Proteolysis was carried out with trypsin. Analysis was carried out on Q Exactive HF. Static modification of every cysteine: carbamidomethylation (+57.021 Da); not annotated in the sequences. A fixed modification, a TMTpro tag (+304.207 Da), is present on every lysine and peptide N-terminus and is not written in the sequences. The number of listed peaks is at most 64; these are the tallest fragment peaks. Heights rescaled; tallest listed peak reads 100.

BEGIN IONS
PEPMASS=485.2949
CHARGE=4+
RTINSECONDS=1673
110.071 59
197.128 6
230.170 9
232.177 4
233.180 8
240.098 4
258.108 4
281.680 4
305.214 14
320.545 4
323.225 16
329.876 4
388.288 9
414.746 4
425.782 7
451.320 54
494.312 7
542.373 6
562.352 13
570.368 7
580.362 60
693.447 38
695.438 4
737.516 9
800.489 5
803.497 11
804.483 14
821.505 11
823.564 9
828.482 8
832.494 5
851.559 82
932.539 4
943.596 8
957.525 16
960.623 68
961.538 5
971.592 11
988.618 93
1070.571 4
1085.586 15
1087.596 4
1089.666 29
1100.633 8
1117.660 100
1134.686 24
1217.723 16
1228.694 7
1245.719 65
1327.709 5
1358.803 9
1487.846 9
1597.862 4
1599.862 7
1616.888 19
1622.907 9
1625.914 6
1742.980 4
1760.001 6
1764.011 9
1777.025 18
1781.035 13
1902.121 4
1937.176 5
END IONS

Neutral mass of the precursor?
The value is 1937.150 Da, the product of (m/z − 1.00728) and 4.

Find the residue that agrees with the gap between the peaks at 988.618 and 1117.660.
A difference of 129.042 is observed; it matches glutamate (E), residue mass 129.043.

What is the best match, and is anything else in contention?
KNHEQLEK
Match confidence: 99%

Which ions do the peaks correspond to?
b4 at 1117.660, b3 at 988.618, b2 at 851.559, a3 at 960.623, b5 at 1245.719, y2 at 580.362, imm(H) at 110.071, y1 at 451.320, y3 at 693.447, a4 at 1089.666, a5 at 1217.723, y4-NH3 at 804.483, whole tag at 305.214, y2-H2O at 562.352, y4-H2O at 803.497, b3-NH3 at 971.592, y4 at 821.505, a2 at 823.564, b1 at 737.516, b6 at 1358.803, b7 at 1487.846, b4-NH3 at 1100.633, b5-NH3 at 1228.694, y5-H2O at 932.539, internal-EQ at 258.108, y2-H2O++ at 281.680, internal-EQ-H2O at 240.098, y6-NH3 at 1070.571